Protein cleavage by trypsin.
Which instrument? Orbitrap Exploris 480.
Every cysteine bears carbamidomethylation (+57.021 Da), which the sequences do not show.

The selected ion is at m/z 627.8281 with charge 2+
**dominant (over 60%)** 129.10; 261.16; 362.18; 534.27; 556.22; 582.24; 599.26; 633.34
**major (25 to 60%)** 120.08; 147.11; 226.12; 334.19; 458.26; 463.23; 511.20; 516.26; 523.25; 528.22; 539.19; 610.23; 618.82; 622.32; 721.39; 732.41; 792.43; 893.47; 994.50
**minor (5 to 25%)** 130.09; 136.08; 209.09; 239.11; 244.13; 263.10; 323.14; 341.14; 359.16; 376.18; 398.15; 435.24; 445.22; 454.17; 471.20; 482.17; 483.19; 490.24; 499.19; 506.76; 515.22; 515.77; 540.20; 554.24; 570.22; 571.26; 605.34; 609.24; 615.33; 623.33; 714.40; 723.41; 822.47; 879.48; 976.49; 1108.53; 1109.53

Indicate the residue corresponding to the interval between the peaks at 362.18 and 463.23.
The gap amounts to 101.05; the matching residue is threonine (T) at residue mass 101.05.

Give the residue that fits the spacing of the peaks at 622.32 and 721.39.
The spacing of 99.07 matches valine (V), whose residue mass is 99.07.

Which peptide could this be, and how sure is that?
* (pyro)-QLHTAVVFDNK | 99%

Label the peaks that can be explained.
120.08: F immonium
129.10: y1-H2O+
130.09: y1-NH3+
147.11: y1+
239.11: internal HT
244.13: y2-NH3+
261.16: y2+
263.10: internal FD
334.19: a3+
359.16: y3-NH3+
362.18: b3+
376.18: y3+
435.24: a4+
445.22: b4-H2O+
463.23: b4+
506.76: y9-H2O++
515.77: y9++
516.26: b5-H2O+
523.25: y4+
534.27: b5+
605.34: a6+
615.33: b6-H2O+
618.82: precursor-H2O++
622.32: y5+
633.34: b6+
714.40: b7-H2O+
721.39: y6+
732.41: b7+
792.43: y7+
893.47: y8+
976.49: b9-H2O+
994.50: b9+
1108.53: b10+

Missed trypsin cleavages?
None.